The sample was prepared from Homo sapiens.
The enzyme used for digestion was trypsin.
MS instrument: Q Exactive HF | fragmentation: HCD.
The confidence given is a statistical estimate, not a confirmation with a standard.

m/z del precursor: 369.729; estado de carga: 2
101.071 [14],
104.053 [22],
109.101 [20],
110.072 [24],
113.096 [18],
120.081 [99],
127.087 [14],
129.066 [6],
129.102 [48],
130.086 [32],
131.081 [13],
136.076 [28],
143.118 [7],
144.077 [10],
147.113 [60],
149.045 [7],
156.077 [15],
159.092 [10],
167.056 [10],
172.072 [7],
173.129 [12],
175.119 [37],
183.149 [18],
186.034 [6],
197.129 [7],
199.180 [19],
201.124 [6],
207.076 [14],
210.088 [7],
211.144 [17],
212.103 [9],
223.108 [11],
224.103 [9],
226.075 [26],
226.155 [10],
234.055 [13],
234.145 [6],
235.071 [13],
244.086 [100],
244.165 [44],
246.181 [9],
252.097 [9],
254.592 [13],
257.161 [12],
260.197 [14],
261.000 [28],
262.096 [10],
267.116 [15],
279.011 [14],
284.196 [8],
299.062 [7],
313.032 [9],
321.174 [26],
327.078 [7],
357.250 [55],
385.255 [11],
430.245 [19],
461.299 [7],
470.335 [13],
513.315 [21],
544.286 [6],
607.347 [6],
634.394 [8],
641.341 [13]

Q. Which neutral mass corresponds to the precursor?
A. 737.443 Da, i.e. (m/z − 1.00728) × 2.

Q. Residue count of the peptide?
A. The peptide is 7 residues long.

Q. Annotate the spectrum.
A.
147.113,y1 +K
260.197,y2 +L
357.250,y3 +P
470.335,y4 +L
284.196,y5²⁺ +P
172.072,b2 +NG
129.102,y1-H2O
130.086,y1-NH3
252.097,b3-NH3
144.077,a2

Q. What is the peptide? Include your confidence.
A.
  NGPLPLK, very high

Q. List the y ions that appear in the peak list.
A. y1, y2, y3, y4 and y5.